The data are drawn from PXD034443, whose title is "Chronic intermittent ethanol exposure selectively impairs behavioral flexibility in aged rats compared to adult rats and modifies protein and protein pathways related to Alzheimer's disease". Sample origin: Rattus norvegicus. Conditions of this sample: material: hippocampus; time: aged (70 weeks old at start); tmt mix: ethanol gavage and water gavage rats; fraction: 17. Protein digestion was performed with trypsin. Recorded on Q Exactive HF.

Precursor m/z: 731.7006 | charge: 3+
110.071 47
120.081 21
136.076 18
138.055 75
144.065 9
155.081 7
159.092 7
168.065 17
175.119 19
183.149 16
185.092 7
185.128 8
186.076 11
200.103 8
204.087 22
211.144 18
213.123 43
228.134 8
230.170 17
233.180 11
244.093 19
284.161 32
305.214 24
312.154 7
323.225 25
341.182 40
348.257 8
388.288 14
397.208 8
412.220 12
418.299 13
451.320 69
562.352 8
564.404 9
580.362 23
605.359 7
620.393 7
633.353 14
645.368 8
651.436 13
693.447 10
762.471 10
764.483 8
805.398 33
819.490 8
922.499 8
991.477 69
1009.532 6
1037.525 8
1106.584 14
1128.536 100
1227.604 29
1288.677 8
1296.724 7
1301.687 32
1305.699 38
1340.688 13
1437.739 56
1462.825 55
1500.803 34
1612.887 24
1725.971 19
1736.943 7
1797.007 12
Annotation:
1128.536 y8+
991.477 y7+
1437.739 y11+
110.071 immonium H
213.123 b2+
341.182 b4+
805.398 y6+
284.161 b3+
1227.604 y9+
175.119 y1+
633.353 internal PLVHW
1340.688 y10+
412.220 b5+
645.368 y5+
200.103 internal AGA
185.128 a2+
397.208 internal GEPL
228.134 internal VAG
159.092 immonium W
Best match: [Acetyl]-AVAGAASGEPLVHWC[Carbamidomethyl]TQQLR (very strong, 99%)
Error: +0.1 ppm | Share of listed intensity explained: 41% | Bonds covered: 12 of 19 | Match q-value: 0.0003 | Species: Rattus norvegicus | Observed mass: 2192.080 Da | Order not shown by the fragments: A1-V2, A6-E9, T16-L19